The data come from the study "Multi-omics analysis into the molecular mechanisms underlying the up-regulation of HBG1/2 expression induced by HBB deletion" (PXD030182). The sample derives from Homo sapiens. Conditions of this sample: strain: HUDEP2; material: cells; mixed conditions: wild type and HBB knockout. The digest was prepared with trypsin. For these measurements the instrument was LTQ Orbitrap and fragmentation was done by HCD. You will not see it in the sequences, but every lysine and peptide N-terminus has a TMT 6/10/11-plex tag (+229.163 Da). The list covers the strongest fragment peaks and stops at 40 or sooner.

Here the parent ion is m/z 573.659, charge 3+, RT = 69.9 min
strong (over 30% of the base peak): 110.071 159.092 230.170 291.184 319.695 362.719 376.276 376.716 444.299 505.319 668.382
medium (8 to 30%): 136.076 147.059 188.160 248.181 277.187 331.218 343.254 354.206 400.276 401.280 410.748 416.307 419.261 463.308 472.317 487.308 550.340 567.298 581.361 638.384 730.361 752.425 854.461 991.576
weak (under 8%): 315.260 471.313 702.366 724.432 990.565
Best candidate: TLHGNIWYEK
Conf.: 99%
Mods: only the fixed ones | Monoisotopic mass: 1717.9557 Da | Bond coverage: 9 of 9 | From protein: Intermembrane lipid transfer protein VPS13A (VPS13A, Q96RL7) | Observed mass: 1717.955 Da | Order not shown by the fragments: none
Ion assignments: whole tag 230.170, imm H 110.071, b5^2 376.716, y1 376.276, b2 444.299, b3^2 291.184, y3 668.382, b4^2 319.695, y2 505.319, imm W 159.092, imm Y 136.076, b5 752.425, b1 331.218, y4 854.461, b3 581.361, a2 416.307, b4 638.384, y2-H2O 487.308, a5 724.432